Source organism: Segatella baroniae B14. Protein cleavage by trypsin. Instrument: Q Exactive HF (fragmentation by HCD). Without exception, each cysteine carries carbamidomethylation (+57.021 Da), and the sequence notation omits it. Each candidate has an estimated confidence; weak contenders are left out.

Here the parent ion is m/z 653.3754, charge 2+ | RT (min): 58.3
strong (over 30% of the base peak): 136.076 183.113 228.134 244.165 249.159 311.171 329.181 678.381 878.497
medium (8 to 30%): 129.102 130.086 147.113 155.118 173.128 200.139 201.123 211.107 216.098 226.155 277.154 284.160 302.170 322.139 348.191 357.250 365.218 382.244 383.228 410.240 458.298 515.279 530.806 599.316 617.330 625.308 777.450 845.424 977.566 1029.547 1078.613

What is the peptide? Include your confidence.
{"LNTVTVGYTLPK": "confident, 99%"}

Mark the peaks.
y1-H2O+	129.10
y1-NH3+	130.09
immonium Y	136.08
y1+	147.11
internal TV-CO	173.13
internal TV-H2O	183.11
a2+	200.14
internal TV	201.12
b2-NH3+	211.11
internal NT	216.10
y2-H2O+	226.16
b2+	228.13
y2+	244.17
internal TVT-H2O	284.16
internal TVT	302.17
b3-H2O+	311.17
internal GYT	322.14
b3+	329.18
y3+	357.25
b4-H2O+	410.24
y4+	458.30
y10-H2O++	530.81
y6+	678.38
y7+	777.45
y8+	878.50
y9+	977.57
y10+	1078.61

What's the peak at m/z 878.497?
Assignment for m/z 878.497: y8+, i.e. the last 8 residues (TVGYTLPK), charge 1+.

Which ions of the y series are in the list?
y1, y2, y3, y4, y6, y7, y8, y9 and y10.

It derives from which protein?
Outer membrane protein (PBR_0606, D8DZK0), residues 990 to 1001.

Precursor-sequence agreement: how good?
The error is +1.7 ppm relative to the theoretical m/z of 653.3743.